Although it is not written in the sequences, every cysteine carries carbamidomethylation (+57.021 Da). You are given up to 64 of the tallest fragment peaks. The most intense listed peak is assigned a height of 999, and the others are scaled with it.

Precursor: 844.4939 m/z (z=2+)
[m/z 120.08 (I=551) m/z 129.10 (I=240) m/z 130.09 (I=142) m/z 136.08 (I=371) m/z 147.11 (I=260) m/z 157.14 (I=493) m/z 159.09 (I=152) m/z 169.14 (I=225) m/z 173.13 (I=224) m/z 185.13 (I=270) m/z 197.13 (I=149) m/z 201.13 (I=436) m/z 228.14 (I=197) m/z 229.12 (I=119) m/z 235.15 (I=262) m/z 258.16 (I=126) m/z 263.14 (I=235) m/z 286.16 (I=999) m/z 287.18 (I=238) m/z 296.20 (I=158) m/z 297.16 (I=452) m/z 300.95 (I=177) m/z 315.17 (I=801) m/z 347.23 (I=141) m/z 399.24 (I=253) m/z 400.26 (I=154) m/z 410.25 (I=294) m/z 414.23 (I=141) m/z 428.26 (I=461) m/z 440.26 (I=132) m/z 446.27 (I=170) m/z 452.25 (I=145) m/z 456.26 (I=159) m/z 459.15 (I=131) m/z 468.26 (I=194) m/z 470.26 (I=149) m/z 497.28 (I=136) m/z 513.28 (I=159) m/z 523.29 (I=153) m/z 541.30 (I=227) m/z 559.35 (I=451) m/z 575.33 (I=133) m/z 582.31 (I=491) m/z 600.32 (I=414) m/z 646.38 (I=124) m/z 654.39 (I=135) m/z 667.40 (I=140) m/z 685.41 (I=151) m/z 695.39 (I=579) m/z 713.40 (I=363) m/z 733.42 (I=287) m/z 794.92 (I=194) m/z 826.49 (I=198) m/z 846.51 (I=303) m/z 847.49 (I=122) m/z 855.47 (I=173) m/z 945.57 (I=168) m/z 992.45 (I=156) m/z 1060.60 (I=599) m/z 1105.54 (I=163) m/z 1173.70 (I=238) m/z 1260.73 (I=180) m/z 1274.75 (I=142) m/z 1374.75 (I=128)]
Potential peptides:
1. LSLNSIDVLSGLETVK (secure)
Modified residues: none; Chemical formula: C74H130N18O26; Explained intensity: 36%; Backbone bonds with an ion: 11 of 15; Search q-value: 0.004; Measured neutral mass: 1686.973 Da; Order not shown by the fragments: L1-S2, G11-E13, T14-V15
Assignments:
[m/z 120.08 (I=551) [?] m/z 129.10 (I=240) [y1-H2O] m/z 130.09 (I=142) [y1-NH3] m/z 136.08 (I=371) [?] m/z 147.11 (I=260) [y1] m/z 157.14 (I=493) [?] m/z 159.09 (I=152) [?] m/z 169.14 (I=225) [?] m/z 173.13 (I=224) [a2] m/z 185.13 (I=270) [?] m/z 197.13 (I=149) [?] m/z 201.13 (I=436) [b2] m/z 228.14 (I=197) [?] m/z 229.12 (I=119) [?] m/z 235.15 (I=262) [?] m/z 258.16 (I=126) [?] m/z 263.14 (I=235) [?] m/z 286.16 (I=999) [?] m/z 287.18 (I=238) [?] m/z 296.20 (I=158) [b3-H2O] m/z 297.16 (I=452) [internal SLN-H2O] m/z 300.95 (I=177) [?] m/z 315.17 (I=801) [internal SLN] m/z 347.23 (I=141) [y3] m/z 399.24 (I=253) [?] m/z 400.26 (I=154) [a4] m/z 410.25 (I=294) [b4-H2O] m/z 414.23 (I=141) [?] m/z 428.26 (I=461) [b4] m/z 440.26 (I=132) [?] m/z 446.27 (I=170) [?] m/z 452.25 (I=145) [?] m/z 456.26 (I=159) [?] m/z 459.15 (I=131) [?] m/z 468.26 (I=194) [?] m/z 470.26 (I=149) [?] m/z 497.28 (I=136) [b5-H2O] m/z 513.28 (I=159) [?] m/z 523.29 (I=153) [?] m/z 541.30 (I=227) [?] m/z 559.35 (I=451) [?] m/z 575.33 (I=133) [?] m/z 582.31 (I=491) [?] m/z 600.32 (I=414) [?] m/z 646.38 (I=124) [y6] m/z 654.39 (I=135) [?] m/z 667.40 (I=140) [?] m/z 685.41 (I=151) [?] m/z 695.39 (I=579) [?] m/z 713.40 (I=363) [?] m/z 733.42 (I=287) [y7] m/z 794.92 (I=194) [?] m/z 826.49 (I=198) [?] m/z 846.51 (I=303) [y8] m/z 847.49 (I=122) [?] m/z 855.47 (I=173) [?] m/z 945.57 (I=168) [y9] m/z 992.45 (I=156) [?] m/z 1060.60 (I=599) [y10] m/z 1105.54 (I=163) [?] m/z 1173.70 (I=238) [y11] m/z 1260.73 (I=180) [y12] m/z 1274.75 (I=142) [?] m/z 1374.75 (I=128) [y13]]

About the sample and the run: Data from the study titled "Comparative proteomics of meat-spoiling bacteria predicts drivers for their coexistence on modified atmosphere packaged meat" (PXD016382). Sample details: material: bacterial cells; medium: meat simulation medium; time: exponential growth phase. Proteins were subjected to digestion with trypsin. MS instrument: Q Exactive HF-X | fragmentation: HCD.